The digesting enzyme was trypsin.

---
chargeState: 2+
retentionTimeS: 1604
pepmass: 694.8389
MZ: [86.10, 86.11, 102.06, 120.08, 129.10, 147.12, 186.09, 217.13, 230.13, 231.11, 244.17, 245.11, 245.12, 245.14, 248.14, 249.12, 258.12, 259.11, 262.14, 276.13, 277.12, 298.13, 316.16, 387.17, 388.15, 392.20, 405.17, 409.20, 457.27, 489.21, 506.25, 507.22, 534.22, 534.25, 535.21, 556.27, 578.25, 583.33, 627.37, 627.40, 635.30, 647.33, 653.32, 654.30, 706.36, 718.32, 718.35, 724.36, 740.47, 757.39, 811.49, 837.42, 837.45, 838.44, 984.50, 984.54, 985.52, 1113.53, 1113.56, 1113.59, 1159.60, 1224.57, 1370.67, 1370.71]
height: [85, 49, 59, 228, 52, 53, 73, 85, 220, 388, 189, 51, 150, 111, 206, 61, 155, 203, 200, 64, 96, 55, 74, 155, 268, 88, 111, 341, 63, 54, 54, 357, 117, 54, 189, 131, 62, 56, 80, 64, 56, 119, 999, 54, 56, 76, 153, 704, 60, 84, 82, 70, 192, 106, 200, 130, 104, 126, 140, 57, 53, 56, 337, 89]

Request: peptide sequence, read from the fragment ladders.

The 2+ precursor at m/z 694.8389 corresponds to a neutral mass of 1387.663 Da.

Stepping through the y ions from the C-terminus, beginning from water plus a proton (19.018):
y1 147.12: +128.10 = K
y2 262.14: +115.02 = D
y3 409.20: +147.06 = F
y4 556.27: +147.07 = F
y5 653.32: +97.05 = P
y6 724.36: +71.04 = A
y7 837.45: +113.09 = L/I
y8 984.50: +147.05 = F
What remains between the final y ion and the whole peptide (MH+)? 404.17 = residues left unassigned

For the b series, read from the N-terminus and start from a proton (1.007):
b2 276.13: +275.12 = possibly F + Q, or K + M(+15.99)
b3 405.17: +129.04 = E

Together the steps give [gap 275.12]EFLAPFFDK, with each open stretch written as its mass. L = Leu or Ile.

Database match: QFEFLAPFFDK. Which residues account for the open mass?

275.12: QF, 275.127 by calculation
The whole peptide comes to 1387.681 Da, against 1387.663 measured.

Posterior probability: 0.99
What each peak is: 653.32 (y5), 724.36 (y6), 507.22 (PFFD internal), 409.20 (y3), 388.15 (b3-NH3), 120.08 (immonium F), 248.14 (a2), 259.11 (b2-NH3), 262.14 (y2), 984.50 (y8), 837.45 (y7), 535.21 (b4-NH3), 387.17 (b3-H2O), 258.12 (b2-H2O), 718.35 (b6-H2O), 1113.56 (y9), 556.27 (y4), 647.33 (b5-H2O), 534.22 (b4-H2O), 405.17 (b3), 277.12 (FE internal), 276.13 (b2), 249.12 (FE-CO internal), 706.36 (y6-H2O), 635.30 (y5-H2O), 1224.57 (b10-H2O), 147.12 (y1), 245.11 (y2-NH3)